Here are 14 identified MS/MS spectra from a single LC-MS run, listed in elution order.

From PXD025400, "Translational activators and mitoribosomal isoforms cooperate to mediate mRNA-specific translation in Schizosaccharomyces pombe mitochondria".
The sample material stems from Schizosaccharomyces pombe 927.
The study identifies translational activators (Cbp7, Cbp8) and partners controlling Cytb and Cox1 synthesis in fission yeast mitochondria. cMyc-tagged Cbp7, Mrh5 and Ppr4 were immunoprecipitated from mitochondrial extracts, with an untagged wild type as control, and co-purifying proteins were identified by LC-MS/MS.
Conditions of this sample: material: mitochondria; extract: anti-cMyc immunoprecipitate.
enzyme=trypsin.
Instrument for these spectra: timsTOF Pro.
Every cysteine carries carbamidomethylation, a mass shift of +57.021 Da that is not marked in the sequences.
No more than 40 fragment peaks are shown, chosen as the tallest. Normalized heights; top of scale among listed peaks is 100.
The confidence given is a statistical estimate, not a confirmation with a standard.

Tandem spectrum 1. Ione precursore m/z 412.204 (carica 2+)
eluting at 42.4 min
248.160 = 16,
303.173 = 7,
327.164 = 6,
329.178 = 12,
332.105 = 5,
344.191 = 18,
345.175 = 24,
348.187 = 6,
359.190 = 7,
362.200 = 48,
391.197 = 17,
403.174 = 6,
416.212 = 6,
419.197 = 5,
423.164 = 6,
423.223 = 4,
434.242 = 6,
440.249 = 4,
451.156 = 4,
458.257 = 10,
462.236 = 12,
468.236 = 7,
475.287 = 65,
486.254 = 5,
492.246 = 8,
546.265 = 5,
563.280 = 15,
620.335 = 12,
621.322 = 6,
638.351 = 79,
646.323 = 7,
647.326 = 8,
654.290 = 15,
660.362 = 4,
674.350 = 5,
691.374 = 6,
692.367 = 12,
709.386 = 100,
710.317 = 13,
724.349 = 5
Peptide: IM(ox)FGPDK (prob. 0.90)
Calculated mass: 822.3946 Da
Precursor neutral mass: 822.393 Da
Order not fixed by the main ion series: P5-K7
Assignments: y5 at 563.280, y6 at 710.317, y3 at 359.190, y6-CH4SO at 646.323, y4 at 416.212, y5-NH3 at 546.265

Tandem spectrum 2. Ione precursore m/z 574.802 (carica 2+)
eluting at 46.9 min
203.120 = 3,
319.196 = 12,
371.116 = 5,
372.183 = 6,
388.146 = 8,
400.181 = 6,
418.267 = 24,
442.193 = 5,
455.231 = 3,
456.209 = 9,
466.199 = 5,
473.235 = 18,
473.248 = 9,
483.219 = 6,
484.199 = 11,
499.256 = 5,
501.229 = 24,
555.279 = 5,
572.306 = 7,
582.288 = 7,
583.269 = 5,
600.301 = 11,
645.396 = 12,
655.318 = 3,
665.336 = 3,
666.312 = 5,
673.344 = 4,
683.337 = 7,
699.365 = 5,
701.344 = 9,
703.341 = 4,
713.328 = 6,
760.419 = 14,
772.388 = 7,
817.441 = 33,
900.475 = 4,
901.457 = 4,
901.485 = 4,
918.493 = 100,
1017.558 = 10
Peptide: MVTGDNIVTAK (prob. 0.99)
Calculated mass: 1147.5907 Da
Precursor neutral mass: 1147.589 Da
Order not fixed by the main ion series: N6-I7, T9-K11
Assignments: y9 at 918.493, y8 at 817.441, y4 at 418.267, y7 at 760.419, y6 at 645.396, y3 at 319.196, y10 at 1017.558, int(TGDN) at 388.146, int(GDNI) at 400.181, b7-H2O at 713.328, y9-H2O iso1 at 901.485, y9-H2O at 900.475, y9-NH3 at 901.457, a2 at 203.120

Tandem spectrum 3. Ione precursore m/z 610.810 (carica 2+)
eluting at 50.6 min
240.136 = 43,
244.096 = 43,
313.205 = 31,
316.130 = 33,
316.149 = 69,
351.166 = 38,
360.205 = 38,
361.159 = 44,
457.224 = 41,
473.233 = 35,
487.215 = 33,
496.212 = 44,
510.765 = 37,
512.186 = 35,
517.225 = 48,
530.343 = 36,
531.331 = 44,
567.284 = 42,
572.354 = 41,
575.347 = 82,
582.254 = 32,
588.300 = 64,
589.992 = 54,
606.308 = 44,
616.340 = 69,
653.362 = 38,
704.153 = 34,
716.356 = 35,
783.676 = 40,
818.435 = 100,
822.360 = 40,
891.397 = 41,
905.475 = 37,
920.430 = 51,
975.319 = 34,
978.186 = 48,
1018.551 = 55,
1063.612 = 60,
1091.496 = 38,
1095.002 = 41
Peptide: SDLSNETISVR (prob. 0.99)
Calculated mass: 1219.6044 Da
Precursor neutral mass: 1219.605 Da
Order not fixed by the main ion series: T7-R11
Assignments: y7 at 818.435, y5 at 575.347, b3 at 316.149, y9 at 1018.551, b5 at 517.225, y10 2+ at 567.284, y8 at 905.475

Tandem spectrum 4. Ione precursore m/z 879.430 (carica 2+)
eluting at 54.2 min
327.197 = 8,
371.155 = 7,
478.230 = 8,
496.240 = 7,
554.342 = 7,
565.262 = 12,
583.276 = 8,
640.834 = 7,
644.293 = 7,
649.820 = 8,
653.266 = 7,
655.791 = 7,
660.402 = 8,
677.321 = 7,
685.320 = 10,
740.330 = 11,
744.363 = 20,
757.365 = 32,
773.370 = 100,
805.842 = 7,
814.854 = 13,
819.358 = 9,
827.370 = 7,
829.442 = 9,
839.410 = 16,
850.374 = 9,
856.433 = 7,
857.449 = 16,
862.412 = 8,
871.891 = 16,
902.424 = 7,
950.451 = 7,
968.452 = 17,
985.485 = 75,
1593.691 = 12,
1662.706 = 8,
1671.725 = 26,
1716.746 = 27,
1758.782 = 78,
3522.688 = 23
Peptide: QEEKELVEPPTAESTA (prob. 0.90)
Calculated mass: 1756.8367 Da
Precursor neutral mass: 1756.845 Da
Order not fixed by the main ion series: Q1-E5, P9-T11, A12-A16
Assignments: y8 at 773.370, b8 at 985.485, b6 at 757.365, b8-NH3 at 968.452, b7-NH3 at 839.410, int(PPTAES) at 583.276, int(PPTAE) at 496.240, b5 at 644.293, b7 at 856.433, y9 at 902.424, b11 2+ at 640.834

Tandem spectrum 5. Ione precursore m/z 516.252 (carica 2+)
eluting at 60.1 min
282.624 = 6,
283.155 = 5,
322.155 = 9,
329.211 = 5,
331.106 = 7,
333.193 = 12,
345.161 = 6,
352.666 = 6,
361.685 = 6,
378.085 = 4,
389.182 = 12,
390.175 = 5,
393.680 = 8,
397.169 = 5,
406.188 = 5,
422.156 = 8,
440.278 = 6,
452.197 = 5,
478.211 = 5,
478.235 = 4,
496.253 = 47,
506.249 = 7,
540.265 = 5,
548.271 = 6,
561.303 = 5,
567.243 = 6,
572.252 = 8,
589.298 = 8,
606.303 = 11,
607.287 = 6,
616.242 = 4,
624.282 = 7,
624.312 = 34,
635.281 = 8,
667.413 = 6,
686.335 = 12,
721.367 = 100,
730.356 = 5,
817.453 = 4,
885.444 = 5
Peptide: FYPQYWK (prob. 0.99)
Calculated mass: 1030.4913 Da
Precursor neutral mass: 1030.489 Da
Order not fixed by the main ion series: F1-Y2, W6-K7
Assignments: y5 at 721.367, y3 at 496.253, y4 at 624.312, int(YPQ) at 389.182, y2 at 333.193, y4-H2O at 606.303, y4-NH3 at 607.287, b3-H2O at 390.175, int(QYW) at 478.211

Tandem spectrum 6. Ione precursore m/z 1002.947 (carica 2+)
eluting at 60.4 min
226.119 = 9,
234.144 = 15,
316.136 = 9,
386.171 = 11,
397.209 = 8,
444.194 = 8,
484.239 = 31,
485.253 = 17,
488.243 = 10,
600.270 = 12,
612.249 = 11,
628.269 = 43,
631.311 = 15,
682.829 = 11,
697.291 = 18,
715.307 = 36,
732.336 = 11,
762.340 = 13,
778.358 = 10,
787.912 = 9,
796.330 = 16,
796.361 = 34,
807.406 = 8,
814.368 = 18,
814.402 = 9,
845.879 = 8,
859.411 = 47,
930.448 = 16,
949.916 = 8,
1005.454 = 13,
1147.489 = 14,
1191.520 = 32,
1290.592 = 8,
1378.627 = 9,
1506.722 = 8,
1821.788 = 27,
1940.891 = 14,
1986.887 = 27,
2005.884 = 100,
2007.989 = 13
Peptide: NAEAGGGASVGGM(ox)APMFSYSK (prob. 0.99)
Calculated mass: 2003.8717 Da
Precursor neutral mass: 2003.879 Da
Order not fixed by the main ion series: N1-E3, G5-A8, G11-M13, S20-K21
Assignments: y7 at 859.411, b8 at 628.269, b9 at 715.307, b10-H2O at 796.361, y11 at 1191.520, y4 at 484.239, b10 at 814.368, b9-H2O at 697.291, y8 at 930.448, y2 at 234.144, y5 at 631.311, y6 at 762.340, b4 at 386.171, int(M(ox)AP) at 316.136, y12 at 1290.592, y18 2+ at 845.879, y3 at 397.209

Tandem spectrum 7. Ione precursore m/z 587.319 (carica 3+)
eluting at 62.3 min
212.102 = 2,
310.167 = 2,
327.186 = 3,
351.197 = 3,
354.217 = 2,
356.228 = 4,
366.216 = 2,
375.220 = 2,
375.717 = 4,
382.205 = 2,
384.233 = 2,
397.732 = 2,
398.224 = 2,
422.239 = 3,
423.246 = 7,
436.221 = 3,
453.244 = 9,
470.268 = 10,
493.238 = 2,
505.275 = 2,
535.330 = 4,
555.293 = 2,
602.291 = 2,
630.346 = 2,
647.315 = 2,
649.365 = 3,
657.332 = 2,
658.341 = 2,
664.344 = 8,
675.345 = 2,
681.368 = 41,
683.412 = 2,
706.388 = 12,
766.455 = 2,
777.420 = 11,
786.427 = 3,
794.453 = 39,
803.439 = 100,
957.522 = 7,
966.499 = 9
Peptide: KQVNPNIYPGNIAGFK (prob. 0.99)
Calculated mass: 1758.9417 Da
Precursor neutral mass: 1758.935 Da
Order not fixed by the main ion series: K1-V3, P5-N6, G14-K16
Assignments: y8 at 803.439, b6 at 681.368, b7 at 794.453, y7 at 706.388, b7-NH3 at 777.420, b4 at 470.268, b4-NH3 at 453.244, y9 at 966.499, b6-NH3 at 664.344, b8 at 957.522, b3 at 356.228, y5 at 535.330, y8-NH3 at 786.427, y4 at 422.239, y3 at 351.197, y6 at 649.365, int(PGNI) at 382.205, a7 at 766.455, b7 2+ at 397.732, int(NP) at 212.102

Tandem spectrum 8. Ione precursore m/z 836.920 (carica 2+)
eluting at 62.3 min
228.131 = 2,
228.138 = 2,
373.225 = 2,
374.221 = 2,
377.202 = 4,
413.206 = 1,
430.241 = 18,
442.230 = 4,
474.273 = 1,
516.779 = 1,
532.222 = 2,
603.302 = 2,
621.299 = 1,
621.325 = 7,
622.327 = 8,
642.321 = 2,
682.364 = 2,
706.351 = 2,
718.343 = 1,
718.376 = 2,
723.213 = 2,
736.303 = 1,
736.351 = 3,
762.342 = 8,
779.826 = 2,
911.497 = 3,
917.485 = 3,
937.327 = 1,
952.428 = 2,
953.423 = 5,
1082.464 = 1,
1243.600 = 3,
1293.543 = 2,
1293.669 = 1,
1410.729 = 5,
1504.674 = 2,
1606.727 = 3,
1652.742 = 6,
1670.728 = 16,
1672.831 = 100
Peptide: FDREVDVGIPDPTGR (prob. 0.90)
Calculated mass: 1671.8216 Da
Precursor neutral mass: 1671.825 Da
Order not fixed by the main ion series: F1-D2, R3-D6, V7-I9, P10-D11, P12-R15
Assignments: precursor at 1672.831, y4 at 430.241, b6 at 762.342, y13 at 1410.729, y9 at 911.497, b11 at 1243.600, y6 at 642.321
Apparently also in the isolation window: INVDM(ox)ESEDPFKTE (2+, m/z 835.37): y3 at 377.202, b4 at 442.230, y5 at 621.325, y6 at 736.351, y8 at 952.428

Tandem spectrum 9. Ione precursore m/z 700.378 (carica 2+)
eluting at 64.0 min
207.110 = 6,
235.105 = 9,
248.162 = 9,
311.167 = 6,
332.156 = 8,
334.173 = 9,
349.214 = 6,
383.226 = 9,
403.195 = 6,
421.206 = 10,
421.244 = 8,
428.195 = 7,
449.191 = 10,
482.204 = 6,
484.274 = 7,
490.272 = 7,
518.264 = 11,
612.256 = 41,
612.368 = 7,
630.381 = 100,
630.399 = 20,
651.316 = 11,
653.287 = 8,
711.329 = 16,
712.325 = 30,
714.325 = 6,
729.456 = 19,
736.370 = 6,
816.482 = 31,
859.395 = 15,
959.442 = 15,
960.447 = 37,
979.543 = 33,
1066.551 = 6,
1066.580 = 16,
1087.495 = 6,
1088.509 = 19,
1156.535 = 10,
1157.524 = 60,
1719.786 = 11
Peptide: AYVSYSVPIATTK (prob. 0.99)
Calculated mass: 1398.7395 Da
Precursor neutral mass: 1398.741 Da
Order not fixed by the main ion series: A1-Y2, P8-A10, T12-K13
Assignments: y6 at 630.381, y9 at 979.543, y8 at 816.482, y7 at 729.456, y10 at 1066.580, b4 at 421.206, int(PIAT) at 383.226, b2 at 235.105, b3 at 334.173, y2 at 248.162, b6-H2O at 653.287, y9 2+ at 490.272, y6-H2O at 612.368, int(PIATT) at 484.274, y3 at 349.214, b4-H2O at 403.195, a2 at 207.110

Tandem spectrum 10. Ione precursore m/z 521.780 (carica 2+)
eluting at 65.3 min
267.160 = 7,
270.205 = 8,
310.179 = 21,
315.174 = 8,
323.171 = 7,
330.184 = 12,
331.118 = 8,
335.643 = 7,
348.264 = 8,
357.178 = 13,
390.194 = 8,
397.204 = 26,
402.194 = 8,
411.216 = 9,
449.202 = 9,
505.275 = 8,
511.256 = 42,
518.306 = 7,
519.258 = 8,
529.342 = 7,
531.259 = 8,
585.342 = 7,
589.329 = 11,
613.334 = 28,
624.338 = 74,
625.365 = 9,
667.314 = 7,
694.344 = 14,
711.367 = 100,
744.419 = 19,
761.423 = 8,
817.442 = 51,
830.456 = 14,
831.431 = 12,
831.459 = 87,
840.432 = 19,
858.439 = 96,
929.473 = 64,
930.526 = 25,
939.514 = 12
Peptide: LAFSLNSYK (prob. 0.99)
Calculated mass: 1041.5495 Da
Precursor neutral mass: 1041.545 Da
Order not fixed by the main ion series: Y8-K9
Assignments: y6 at 711.367, y7 at 858.439, y5 at 624.338, y8 at 929.473, y4 at 511.256, y3 at 397.204, y2 at 310.179, y7-H2O at 840.432, y6-NH3 at 694.344

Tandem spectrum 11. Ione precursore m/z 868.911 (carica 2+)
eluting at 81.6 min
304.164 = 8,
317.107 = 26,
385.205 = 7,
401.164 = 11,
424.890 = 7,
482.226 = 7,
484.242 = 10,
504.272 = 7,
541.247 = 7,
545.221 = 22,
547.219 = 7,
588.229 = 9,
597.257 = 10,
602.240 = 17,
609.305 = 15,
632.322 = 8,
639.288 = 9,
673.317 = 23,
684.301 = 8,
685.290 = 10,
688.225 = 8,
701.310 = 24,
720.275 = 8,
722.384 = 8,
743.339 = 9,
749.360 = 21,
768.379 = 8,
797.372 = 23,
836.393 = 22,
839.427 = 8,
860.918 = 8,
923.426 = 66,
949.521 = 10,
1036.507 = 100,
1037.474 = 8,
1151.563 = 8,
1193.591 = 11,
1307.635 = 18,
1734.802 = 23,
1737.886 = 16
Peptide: NSDLDGVLSSMNSIER (prob. 0.99)
Calculated mass: 1735.8047 Da
Precursor neutral mass: 1735.807 Da
Order not fixed by the main ion series: N1-S2, M11-N12, S13-I14, E15-R16
Assignments: y9 at 1036.507, y8 at 923.426, b3 at 317.107, b7 at 701.310, b8-NH3 at 797.372, a7 at 673.317, y7 at 836.393, b5 at 545.221, y6 at 749.360, y12 at 1307.635, b6 at 602.240, int(DLDG) at 401.164, y14 2+ at 768.379, y2 at 304.164, y4 at 504.272, int(LDGV) at 385.205

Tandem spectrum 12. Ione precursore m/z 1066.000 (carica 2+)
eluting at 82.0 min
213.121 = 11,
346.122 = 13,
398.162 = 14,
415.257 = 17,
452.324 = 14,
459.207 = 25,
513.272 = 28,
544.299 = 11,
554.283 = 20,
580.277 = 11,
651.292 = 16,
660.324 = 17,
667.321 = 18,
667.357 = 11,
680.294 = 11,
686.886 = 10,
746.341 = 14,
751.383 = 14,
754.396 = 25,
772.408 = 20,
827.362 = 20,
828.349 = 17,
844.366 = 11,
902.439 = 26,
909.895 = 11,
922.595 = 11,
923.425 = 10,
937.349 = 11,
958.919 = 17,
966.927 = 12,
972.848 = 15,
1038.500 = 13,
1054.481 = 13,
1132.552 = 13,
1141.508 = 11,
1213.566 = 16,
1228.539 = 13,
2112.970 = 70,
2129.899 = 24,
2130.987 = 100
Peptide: SLLTEDIM(ox)ASQVCNGMFAK (prob. 0.90)
Calculated mass: 2129.9795 Da
Precursor neutral mass: 2129.985 Da
Order not fixed by the main ion series: S1-T4, D6-I7, M8-A9, Q11-V12, N14-K19
Assignments: precursor at 2130.987, b7-H2O at 754.396, b7 at 772.408, y7 at 827.362, y6 at 667.321, b4 at 415.257, y9 at 1054.481, y12 2+ at 680.294, y10 at 1141.508, b5 at 544.299

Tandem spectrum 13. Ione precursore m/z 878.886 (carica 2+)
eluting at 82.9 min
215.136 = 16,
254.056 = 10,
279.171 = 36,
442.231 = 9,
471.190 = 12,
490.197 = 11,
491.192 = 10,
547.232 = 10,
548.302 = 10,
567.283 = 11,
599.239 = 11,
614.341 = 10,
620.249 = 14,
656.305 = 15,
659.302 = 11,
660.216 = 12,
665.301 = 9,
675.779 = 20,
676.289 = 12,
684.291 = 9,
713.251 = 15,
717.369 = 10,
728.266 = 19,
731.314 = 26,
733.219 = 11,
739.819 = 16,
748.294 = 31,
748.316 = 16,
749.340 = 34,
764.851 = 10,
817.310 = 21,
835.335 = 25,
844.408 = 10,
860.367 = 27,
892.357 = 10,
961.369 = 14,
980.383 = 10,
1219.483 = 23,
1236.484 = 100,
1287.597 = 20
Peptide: NASSMQESGSQEIELF (prob. 0.90)
Calculated mass: 1755.7621 Da
Precursor neutral mass: 1755.757 Da
Order not fixed by the main ion series: N1-M5, Q6-E7, S10-E12, I13-E14, L15-F16
Assignments: b12 at 1236.484, y2 at 279.171, b7 at 748.294, b8 at 835.335, b8-H2O at 817.310, b10-H2O at 961.369, b5 at 491.192, b9 at 892.357

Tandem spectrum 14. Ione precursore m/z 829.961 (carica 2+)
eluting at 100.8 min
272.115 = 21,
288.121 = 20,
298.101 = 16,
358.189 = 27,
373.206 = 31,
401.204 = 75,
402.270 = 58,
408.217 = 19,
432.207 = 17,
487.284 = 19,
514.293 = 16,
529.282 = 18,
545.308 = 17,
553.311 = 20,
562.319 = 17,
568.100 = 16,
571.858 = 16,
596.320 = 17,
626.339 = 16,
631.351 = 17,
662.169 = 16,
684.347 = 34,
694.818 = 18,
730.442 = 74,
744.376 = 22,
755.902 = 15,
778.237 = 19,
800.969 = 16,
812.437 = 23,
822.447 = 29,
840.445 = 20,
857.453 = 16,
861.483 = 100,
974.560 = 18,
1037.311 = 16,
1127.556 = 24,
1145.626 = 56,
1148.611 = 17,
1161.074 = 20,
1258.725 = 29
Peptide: LSAELGNLMSQILAAK (prob. 0.90)
Calculated mass: 1657.9073 Da
Precursor neutral mass: 1657.907 Da
Order not fixed by the main ion series: L1-E4, G6-N7, S10-I12, L13-K16
Assignments: y8 at 861.483, b4 at 401.204, y7 at 730.442, y4 at 402.270, y11 at 1145.626, a4 at 373.206, y12 at 1258.725, b11-NH3 at 1127.556, y9 at 974.560, b5 at 514.293